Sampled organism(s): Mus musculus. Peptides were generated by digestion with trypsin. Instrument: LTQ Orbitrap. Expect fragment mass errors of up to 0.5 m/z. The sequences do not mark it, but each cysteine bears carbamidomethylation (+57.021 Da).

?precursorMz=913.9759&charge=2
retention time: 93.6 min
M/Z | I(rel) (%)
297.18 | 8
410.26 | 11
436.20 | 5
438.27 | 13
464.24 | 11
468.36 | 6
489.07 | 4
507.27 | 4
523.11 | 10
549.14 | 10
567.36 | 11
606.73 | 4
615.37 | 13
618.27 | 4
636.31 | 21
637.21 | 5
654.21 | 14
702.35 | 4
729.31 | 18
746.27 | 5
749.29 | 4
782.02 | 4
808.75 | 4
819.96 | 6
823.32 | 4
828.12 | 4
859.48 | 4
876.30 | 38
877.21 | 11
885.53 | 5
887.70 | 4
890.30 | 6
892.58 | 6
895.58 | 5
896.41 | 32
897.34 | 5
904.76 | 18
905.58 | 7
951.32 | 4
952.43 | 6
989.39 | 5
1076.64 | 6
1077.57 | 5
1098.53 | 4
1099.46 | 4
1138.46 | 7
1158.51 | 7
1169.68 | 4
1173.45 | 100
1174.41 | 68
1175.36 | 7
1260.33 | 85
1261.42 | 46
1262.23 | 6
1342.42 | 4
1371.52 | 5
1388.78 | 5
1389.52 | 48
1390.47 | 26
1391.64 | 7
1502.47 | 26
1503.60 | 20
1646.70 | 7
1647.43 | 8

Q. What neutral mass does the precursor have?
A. (m/z − 1.00728) × 2 = 1825.937 Da.

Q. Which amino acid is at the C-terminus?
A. Arginine, written R.

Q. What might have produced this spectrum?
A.
1) GPGLLESPSIFNFTADR[Label:13C(6)], 0.99

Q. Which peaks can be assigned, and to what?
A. a(4) at 297.18, a(5) at 410.26, b(5) at 438.27, y(4) at 468.36, b(6)-H2O at 549.14, b(6) at 567.36, y(5) at 615.37, b(7)-H2O at 636.31, b(7)-H2O iso1 at 637.21, b(7) at 654.21, y(6) at 729.31, y(7) at 876.30, y(7) iso1 at 877.21, y(16)²⁺ at 885.53, prec-H2O²⁺ at 904.76, b(10) at 951.32, y(8) at 989.39, b(11) at 1098.53, y(10) at 1173.45, y(10) iso1 at 1174.41, y(11) at 1260.33, y(11) iso1 at 1261.42, b(13)-NH3 at 1342.42, y(12)-H2O at 1371.52, y(12) at 1389.52, y(12) iso1 at 1390.47, y(13) at 1502.47, y(13) iso1 at 1503.60, b(16) at 1646.70

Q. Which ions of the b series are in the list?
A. b5, b6, b7, b10, b11 and b16.

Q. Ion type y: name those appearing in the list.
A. y4, y5, y6, y7, y8, y10, y11, y12, y13 and y16.

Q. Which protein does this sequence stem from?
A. La-related protein 4B (Larp4b, Q6A0A2), residues 430 to 446.

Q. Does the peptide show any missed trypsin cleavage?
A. No, none.